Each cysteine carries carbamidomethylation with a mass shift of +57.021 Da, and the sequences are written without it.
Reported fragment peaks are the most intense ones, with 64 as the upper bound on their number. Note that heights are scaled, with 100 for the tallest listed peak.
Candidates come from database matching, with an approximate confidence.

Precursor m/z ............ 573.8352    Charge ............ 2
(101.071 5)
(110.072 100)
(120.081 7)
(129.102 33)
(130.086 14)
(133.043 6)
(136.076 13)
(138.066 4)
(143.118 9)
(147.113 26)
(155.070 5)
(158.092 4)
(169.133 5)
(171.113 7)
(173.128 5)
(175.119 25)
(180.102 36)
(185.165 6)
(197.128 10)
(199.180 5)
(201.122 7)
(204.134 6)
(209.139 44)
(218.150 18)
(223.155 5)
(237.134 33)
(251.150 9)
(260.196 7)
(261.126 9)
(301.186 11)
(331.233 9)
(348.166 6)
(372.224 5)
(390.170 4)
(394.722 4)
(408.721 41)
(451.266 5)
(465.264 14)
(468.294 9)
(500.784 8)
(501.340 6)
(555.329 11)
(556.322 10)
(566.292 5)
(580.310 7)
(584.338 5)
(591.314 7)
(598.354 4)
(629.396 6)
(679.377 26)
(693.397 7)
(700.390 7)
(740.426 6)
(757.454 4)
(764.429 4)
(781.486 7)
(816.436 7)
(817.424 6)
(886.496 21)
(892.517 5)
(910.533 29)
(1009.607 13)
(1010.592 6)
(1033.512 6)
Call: HVESILHLAK
Match probability: 99%
Modifications: none
Molecular formula: C52H87N15O14
Calculated monoisotopic mass: 1145.6557 Da
Matched intensity: 59%
Bonds covered: 8 of 9
Taxon: Homo sapiens
Measured neutral mass: 1145.656 Da
Peak identities:
(101.071 5) [unknown]
(110.072 100) [immonium H]
(120.081 7) [unknown]
(129.102 33) [y1-H2O]
(130.086 14) [y1-NH3]
(133.043 6) [unknown]
(136.076 13) [unknown]
(138.066 4) [unknown]
(143.118 9) [unknown]
(147.113 26) [y1]
(155.070 5) [unknown]
(158.092 4) [unknown]
(169.133 5) [unknown]
(171.113 7) [unknown]
(173.128 5) [unknown]
(175.119 25) [unknown]
(180.102 36) [unknown]
(185.165 6) [unknown]
(197.128 10) [unknown]
(199.180 5) [unknown]
(201.122 7) [y2-NH3]
(204.134 6) [unknown]
(209.139 44) [a2]
(218.150 18) [y2]
(223.155 5) [internal-LH-CO]
(237.134 33) [b2]
(251.150 9) [internal-LH]
(260.196 7) [unknown]
(261.126 9) [unknown]
(301.186 11) [unknown]
(331.233 9) [y3]
(348.166 6) [b3-H2O]
(372.224 5) [unknown]
(390.170 4) [unknown]
(394.722 4) [unknown]
(408.721 41) [b7++]
(451.266 5) [y4-NH3]
(465.264 14) [b8++]
(468.294 9) [y4]
(500.784 8) [b9++]
(501.340 6) [unknown]
(555.329 11) [unknown]
(556.322 10) [unknown]
(566.292 5) [b5]
(580.310 7) [unknown]
(584.338 5) [unknown]
(591.314 7) [unknown]
(598.354 4) [unknown]
(629.396 6) [unknown]
(679.377 26) [b6]
(693.397 7) [unknown]
(700.390 7) [unknown]
(740.426 6) [unknown]
(757.454 4) [unknown]
(764.429 4) [unknown]
(781.486 7) [y7]
(816.436 7) [b7]
(817.424 6) [unknown]
(886.496 21) [unknown]
(892.517 5) [y8-H2O]
(910.533 29) [y8]
(1009.607 13) [y9]
(1010.592 6) [unknown]
(1033.512 6) [unknown]

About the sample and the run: The sample material stems from Homo sapiens. Enzymatic digestion was performed using trypsin. The fragments were produced by HCD.